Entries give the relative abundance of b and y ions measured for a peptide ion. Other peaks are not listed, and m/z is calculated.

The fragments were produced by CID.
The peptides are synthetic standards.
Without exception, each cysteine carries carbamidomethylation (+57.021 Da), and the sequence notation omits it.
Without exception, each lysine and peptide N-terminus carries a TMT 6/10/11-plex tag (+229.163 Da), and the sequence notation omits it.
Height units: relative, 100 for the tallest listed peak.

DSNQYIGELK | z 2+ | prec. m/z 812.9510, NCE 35
345.1971 19 b1
376.2757 31 y1
432.2292 7 b2
489.3598 46 y2
546.2721 18 b3
618.4024 10 y3
640.8560 4 y9 2+
674.3307 47 b4
675.4238 100 y4
788.5079 50 y5
837.3940 63 b5
950.4781 57 b6
951.5712 56 y6
1007.4995 15 b7
1079.6299 11 y7
1136.5421 47 b8
1193.6727 10 y8
1249.6262 23 b9
1280.7048 29 y9

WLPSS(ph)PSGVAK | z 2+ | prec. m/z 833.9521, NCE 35
345.7210 1 y5 2+
376.2757 14 y1
416.2495 26 b1
447.3128 10 y2
529.3336 61 b2
546.3813 4 y3
569.7890 4 y9 2+
603.4027 10 y4
626.3864 3 b3
690.4348 2 y5
713.4184 3 b4
787.4875 100 y6
880.4167 1 b5
954.4859 2 y7
1041.5179 15 y8
1064.5016 1 b7
1121.5229 3 b8
1138.5707 30 y9
1220.5914 4 b9
1251.6548 6 y10
1291.6285 8 b10

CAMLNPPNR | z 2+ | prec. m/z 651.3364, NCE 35
299.1588 1 y5 2+
386.2146 3 y3
390.2009 20 b1
421.2211 2 y7 2+
461.2380 13 b2
483.2674 50 y4
592.2784 25 b3
597.3104 16 y5
705.3625 27 b4
710.3944 14 y6
819.4055 100 b5
841.4349 16 y7
912.4720 28 y8
916.4582 4 b6
1013.5110 1 b7
1127.5540 8 b8

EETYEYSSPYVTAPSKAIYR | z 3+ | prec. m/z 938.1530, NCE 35
338.1823 2 y2
359.2128 8 b1
451.2664 2 y3
488.2554 21 b2
522.3035 12 y4
532.3267 23 y7 2+
567.8453 21 y8 2+
589.3031 21 b3
618.3691 23 y9 2+
667.9033 17 y10 2+
749.4350 4 y11 2+
752.3664 25 b4
797.9614 85 y12 2+
841.4774 15 y13 2+
879.5613 12 y5
881.4090 83 b5
884.9934 40 y14 2+
966.5934 33 y6
1031.0464 8 y16 2+
1044.4723 38 b6
1063.6461 100 y7
1112.5780 6 y17 2+
1131.5044 27 b7
1134.6832 31 y8
1146.0779 6 b16 2+
1163.1018 8 y18 2+
1181.5964 4 b17 2+
1218.5364 52 b8
1235.7310 58 y9
1238.1384 25 b18 2+
1315.5891 8 b9
1319.6700 23 b19 2+
1334.7993 12 y10
1478.6525 6 b10
1497.8627 4 y11
1577.7209 6 b11
1594.9154 10 y12
1681.9475 2 y13

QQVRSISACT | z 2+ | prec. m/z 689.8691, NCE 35
280.0962 9 y2
351.1333 1 y3
358.2288 14 b1
397.6949 5 y7 2+
414.7481 6 b5 2+
438.1653 4 y4
447.2291 3 y8 2+
471.2901 10 b6 2+
486.2874 19 b2
511.2584 3 y9 2+
514.8062 16 b7 2+
550.3247 26 b8 2+
551.2494 6 y5
585.3558 45 b3
630.3400 100 b9 2+
638.2814 22 y6
741.4569 8 b4
794.3825 16 y7
828.4889 6 b5
893.4509 10 y8
941.5730 9 b6
1021.5095 19 y9
1028.6050 5 b7
1099.6421 12 b8

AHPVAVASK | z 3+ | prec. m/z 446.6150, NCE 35
268.1631 6 b3 2+
317.2103 3 y4 2+
317.6974 50 b4 2+
353.2159 80 b5 2+
376.2757 20 y1
402.2631 6 y6 2+
402.7501 85 b6 2+
438.2662 100 b2
463.3078 50 y2
481.7847 10 b8 2+
534.3448 45 y3
535.3190 12 b3
633.4133 17 y4
634.3874 10 b4
704.4504 30 y5
705.4245 14 b5

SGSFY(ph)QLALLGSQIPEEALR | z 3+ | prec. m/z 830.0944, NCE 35
288.2030 3 y2
359.2401 4 y3
414.2347 3 y7 2+
478.2640 1 y8 2+
488.2827 10 y4
521.7800 1 y9 2+
606.8328 3 y11 2+
617.3253 10 y5
663.3748 6 y12 2+
698.8934 4 y13 2+
714.3781 100 y6
755.4354 14 y14 2+
819.4647 19 y15 2+
851.3538 1 b5
955.5208 9 y8
979.4124 7 b6
1014.5137 3 y17 2+
1042.5527 10 y9
1058.0298 7 y18 2+
1086.5405 3 y19 2+
1092.4965 7 b7
1099.5742 19 y10
1163.5336 13 b8
1212.6583 3 y11
1276.6177 12 b9
1389.7017 6 b10
1774.8978 1 b14

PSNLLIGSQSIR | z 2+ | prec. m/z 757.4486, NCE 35
288.2030 5 y2
324.1772 1 y6 2+
327.2230 2 b1
375.2350 9 y3
380.7192 1 y7 2+
414.2550 15 b2
437.2613 1 y8 2+
503.2936 7 y4
528.2979 38 b3
550.8248 2 y10 2+
590.3256 10 y5
594.3408 4 y11 2+
641.3820 100 b4
647.3471 56 y6
867.5501 82 b6
873.5153 47 y8
924.5716 16 b7
986.5993 22 y9
1011.6036 17 b8
1100.6422 15 y10
1139.6622 17 b9
1187.6743 16 y11
1226.6942 14 b10
1339.7783 23 b11

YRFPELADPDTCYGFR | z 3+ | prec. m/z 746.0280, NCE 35
379.2088 1 y3
461.7528 7 b5 2+
508.2187 4 y8 2+
518.2949 4 b6 2+
542.2722 2 y4
553.8134 4 b7 2+
611.3269 100 b8 2+
659.8533 5 b9 2+
696.4031 2 b3
702.3028 2 y5
717.3668 14 b10 2+
722.3141 2 y12 2+
803.3505 19 y6
844.3747 1 y14 2+
847.9059 2 b12 2+
918.3774 2 y7
922.4984 2 b5
929.4376 2 b13 2+
957.9483 2 b14 2+
1015.4302 49 y8
1031.4825 2 b15 2+
1106.6196 1 b7
1130.4572 1 y9
1221.6465 3 b8
1314.5784 1 y11

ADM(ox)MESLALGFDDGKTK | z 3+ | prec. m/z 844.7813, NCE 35
376.2757 1 y1
416.2343 2 b2
446.3050 11 y4 2+
503.8185 5 y5 2+
663.3769 1 y8 2+
719.9189 1 y9 2+
755.4375 3 y10 2+
811.9796 2 y11 2+
823.3527 100 b5
855.4955 1 y12 2+
891.6028 1 y4
1059.0548 1 y15 2+
1325.7466 1 y8
1641.7338 1 b13